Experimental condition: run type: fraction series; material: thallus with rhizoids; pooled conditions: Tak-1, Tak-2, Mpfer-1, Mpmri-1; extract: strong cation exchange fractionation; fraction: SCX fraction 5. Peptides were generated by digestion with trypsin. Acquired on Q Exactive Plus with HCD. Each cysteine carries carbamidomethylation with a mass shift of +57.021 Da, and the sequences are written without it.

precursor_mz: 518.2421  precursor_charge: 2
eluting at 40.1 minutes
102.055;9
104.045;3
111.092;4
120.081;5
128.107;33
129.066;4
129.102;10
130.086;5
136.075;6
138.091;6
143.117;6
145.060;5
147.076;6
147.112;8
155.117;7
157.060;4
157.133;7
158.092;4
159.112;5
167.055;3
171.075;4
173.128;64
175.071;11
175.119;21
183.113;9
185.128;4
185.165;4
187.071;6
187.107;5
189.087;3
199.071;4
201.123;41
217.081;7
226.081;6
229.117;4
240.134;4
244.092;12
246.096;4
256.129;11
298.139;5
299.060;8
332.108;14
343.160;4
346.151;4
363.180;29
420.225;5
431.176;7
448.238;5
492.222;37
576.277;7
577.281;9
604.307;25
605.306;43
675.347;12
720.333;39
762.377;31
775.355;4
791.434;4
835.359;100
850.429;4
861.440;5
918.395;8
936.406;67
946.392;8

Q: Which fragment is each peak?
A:
y7 835.359
y8 936.406
a2 173.128
y5 605.306
b2 201.123
y6 720.333
y4 492.222
y3 363.180
y1 175.119
internal TDD 332.108
b2-H2O 183.113
imm E 102.055
y8-H2O 918.395
internal TD 217.081
b4 431.176
internal EG 187.071
b3-H2O 298.139
internal DI 229.117
y3-NH3 346.151
internal TD-H2O 199.071
y1-NH3 158.092
internal TD-CO 189.087

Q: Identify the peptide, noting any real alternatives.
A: VTDDIEGMR
ID confidence: confident, 99%

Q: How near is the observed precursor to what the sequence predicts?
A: Taking 518.2424 as the calculated m/z, the error equals -0.6 ppm.

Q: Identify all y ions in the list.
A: y1, y3, y4, y5, y6, y7 and y8.

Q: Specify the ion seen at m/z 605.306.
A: At m/z 605.306: y5, corresponding to the last 5 residues (IEGMR), charge 1+.

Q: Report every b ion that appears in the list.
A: b2 and b4.